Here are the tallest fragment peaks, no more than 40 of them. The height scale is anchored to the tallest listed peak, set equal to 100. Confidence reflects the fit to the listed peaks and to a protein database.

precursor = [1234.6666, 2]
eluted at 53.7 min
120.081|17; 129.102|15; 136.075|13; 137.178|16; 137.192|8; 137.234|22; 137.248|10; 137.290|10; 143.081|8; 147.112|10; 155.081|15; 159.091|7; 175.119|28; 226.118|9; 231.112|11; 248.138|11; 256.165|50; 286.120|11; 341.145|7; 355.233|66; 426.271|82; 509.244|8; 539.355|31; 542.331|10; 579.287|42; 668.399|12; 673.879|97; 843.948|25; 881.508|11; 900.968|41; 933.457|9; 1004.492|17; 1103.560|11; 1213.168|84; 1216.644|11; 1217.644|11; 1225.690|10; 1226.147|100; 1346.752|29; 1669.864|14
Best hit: (+43.01)-VIVAIENPQDIIVASQRPYGSR
How sure: 0.40
Observed mass: 2467.319 Da
Matched peaks: 175.119 -> y_1 +R; 579.287 -> y_5; 1346.752 -> y_12; 673.879 -> y_12^2+; 843.948 -> y_15^2+ +PQD; 900.968 -> y_16^2+ +N; 143.081 -> b_1 +(+43.01)-V; 256.165 -> b_2 +I; 355.233 -> b_3 +V; 426.271 -> b_4 +A; 539.355 -> b_5 +I; 668.399 -> b_6 +E; 933.457 -> y_8-NH3; 1004.492 -> y_9-NH3; 1103.560 -> y_10-NH3; 1216.644 -> y_11-NH3; 1669.864 -> y_15-NH3; 1217.644 -> b_11-H2O; 1226.147 -> prec-NH3^2+; 226.118 -> PQ internal; 341.145 -> ENP internal; 136.075 -> imm. Y

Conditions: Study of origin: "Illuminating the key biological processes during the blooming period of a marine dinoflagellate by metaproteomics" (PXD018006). Source organism: Prorocentrum donghaiense. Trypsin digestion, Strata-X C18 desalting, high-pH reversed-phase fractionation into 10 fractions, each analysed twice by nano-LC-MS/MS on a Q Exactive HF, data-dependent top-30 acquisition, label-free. Experimental condition: material: cells (field phytoplankton); setting: coastal sea, dinoflagellate bloom area; extract: tryptic peptides, high-pH reversed-phase fraction. The digest was prepared with trypsin. The peptide ions were fragmented by HCD; the mass spectrometer was Q Exactive HF.